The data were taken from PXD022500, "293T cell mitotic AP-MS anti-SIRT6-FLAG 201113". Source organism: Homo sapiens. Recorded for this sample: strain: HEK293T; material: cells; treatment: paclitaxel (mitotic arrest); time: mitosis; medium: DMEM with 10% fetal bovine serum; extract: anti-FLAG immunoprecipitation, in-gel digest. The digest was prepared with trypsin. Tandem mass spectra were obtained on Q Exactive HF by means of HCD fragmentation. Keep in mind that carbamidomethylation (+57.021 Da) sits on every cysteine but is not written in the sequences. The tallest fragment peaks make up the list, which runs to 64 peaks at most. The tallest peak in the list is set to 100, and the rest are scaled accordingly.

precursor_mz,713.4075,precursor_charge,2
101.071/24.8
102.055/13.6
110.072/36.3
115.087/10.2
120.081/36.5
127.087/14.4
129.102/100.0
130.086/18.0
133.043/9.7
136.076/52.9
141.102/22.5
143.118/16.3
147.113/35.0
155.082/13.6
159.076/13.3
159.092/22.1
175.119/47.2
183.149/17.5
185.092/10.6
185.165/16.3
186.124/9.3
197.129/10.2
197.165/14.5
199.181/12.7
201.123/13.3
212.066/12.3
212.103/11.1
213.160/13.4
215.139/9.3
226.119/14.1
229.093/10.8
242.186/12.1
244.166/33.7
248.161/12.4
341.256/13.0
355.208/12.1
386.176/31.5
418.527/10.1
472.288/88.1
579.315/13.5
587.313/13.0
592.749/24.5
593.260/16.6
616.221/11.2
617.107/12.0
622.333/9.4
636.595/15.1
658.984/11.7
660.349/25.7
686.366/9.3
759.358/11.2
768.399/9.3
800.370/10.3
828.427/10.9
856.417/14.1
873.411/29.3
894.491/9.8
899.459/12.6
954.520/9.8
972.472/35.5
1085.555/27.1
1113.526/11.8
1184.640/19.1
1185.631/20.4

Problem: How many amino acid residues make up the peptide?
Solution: Residues: 13.

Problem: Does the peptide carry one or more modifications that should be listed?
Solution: The answer is no.

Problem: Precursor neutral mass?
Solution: The m/z less the proton mass (1.00728), all multiplied by 2, is 1424.800 Da.

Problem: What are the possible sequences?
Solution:
1) KLVIVNGDDPLSR	99%

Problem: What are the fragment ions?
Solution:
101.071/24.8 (?)
102.055/13.6 (?)
110.072/36.3 (?)
115.087/10.2 (?)
120.081/36.5 (?)
127.087/14.4 (?)
129.102/100.0 (?)
130.086/18.0 (?)
133.043/9.7 (?)
136.076/52.9 (?)
141.102/22.5 (?)
143.118/16.3 (?)
147.113/35.0 (?)
155.082/13.6 (?)
159.076/13.3 (?)
159.092/22.1 (?)
175.119/47.2 (y1)
183.149/17.5 (?)
185.092/10.6 (?)
185.165/16.3 (?)
186.124/9.3 (?)
197.129/10.2 (?)
197.165/14.5 (?)
199.181/12.7 (?)
201.123/13.3 (?)
212.066/12.3 (?)
212.103/11.1 (?)
213.160/13.4 (?)
215.139/9.3 (?)
226.119/14.1 (?)
229.093/10.8 (?)
242.186/12.1 (b2)
244.166/33.7 (?)
248.161/12.4 (?)
341.256/13.0 (b3)
355.208/12.1 (?)
386.176/31.5 (?)
418.527/10.1 (?)
472.288/88.1 (y4)
579.315/13.5 (?)
587.313/13.0 (y5)
592.749/24.5 (?)
593.260/16.6 (?)
616.221/11.2 (?)
617.107/12.0 (?)
622.333/9.4 (?)
636.595/15.1 (?)
658.984/11.7 (?)
660.349/25.7 (?)
686.366/9.3 (?)
759.358/11.2 (y7)
768.399/9.3 (?)
800.370/10.3 (?)
828.427/10.9 (?)
856.417/14.1 (?)
873.411/29.3 (y8)
894.491/9.8 (?)
899.459/12.6 (?)
954.520/9.8 (b9)
972.472/35.5 (y9)
1085.555/27.1 (y10)
1113.526/11.8 (?)
1184.640/19.1 (y11)
1185.631/20.4 (?)

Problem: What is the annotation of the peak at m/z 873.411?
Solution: The ion y8 gives the peak at m/z 873.411; it corresponds to the last 8 residues (NGDDPLSR), charge 1+.

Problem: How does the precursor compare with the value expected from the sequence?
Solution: m/z (calc) = 713.4066; error = +1.2 ppm.

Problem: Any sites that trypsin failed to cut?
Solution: The missed-cleavage count is 1, with no cut after K1.